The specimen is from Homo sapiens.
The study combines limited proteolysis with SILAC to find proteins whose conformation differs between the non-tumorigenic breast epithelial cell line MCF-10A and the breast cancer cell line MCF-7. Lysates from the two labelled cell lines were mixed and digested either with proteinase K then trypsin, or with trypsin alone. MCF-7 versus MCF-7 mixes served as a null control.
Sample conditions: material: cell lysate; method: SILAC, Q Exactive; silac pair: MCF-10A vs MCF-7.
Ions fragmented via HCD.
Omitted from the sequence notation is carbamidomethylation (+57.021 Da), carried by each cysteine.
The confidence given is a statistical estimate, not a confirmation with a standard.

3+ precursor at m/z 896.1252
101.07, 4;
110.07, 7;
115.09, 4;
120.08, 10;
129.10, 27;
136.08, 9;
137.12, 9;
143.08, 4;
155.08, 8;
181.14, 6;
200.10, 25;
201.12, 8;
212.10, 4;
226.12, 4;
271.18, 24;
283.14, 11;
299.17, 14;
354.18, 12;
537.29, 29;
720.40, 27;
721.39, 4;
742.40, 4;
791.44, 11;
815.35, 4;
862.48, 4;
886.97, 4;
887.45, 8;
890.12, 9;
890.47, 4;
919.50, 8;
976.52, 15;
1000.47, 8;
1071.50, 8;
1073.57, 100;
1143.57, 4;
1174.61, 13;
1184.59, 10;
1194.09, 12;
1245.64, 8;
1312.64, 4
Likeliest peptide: AAGVTDGNEVAKAQQATPGGAAPTIFSR as its M+1 isotope
Probability: 90%
Modified residues: none
Elemental formula: C114H185N35O40
Calculated monoisotopic mass: 2684.3518 Da
Explained intensity: 80%
Protein match: Adenosine 5'-monophosphoramidase HINT2 (HINT2, Q9BX68)
Location: 31-58
Order taken from the database: D6-E9, V10-A13, P23-R28
Assignments: 720.40: y6, 791.44: y7, 862.48: y8, 919.50: y9, 976.52: y10, 1073.57: y11, 537.29: y11++, 1174.61: y12, 1245.64: y13, 1143.57: y23++, 1194.09: y24++, 143.08: b2, 200.10: b3, 299.17: b4, 815.35: b9, 1184.59: b13, 1312.64: b14, 742.40: y15-H2O++, 115.09: a2, 271.18: a4, 890.12: prec-NH3+++, 155.08: PG internal, 201.12: VT internal, 212.10: PGG internal, 283.14: PGGA internal, 354.18: PGGAA internal, 101.07: imm. Q, 120.08: imm. F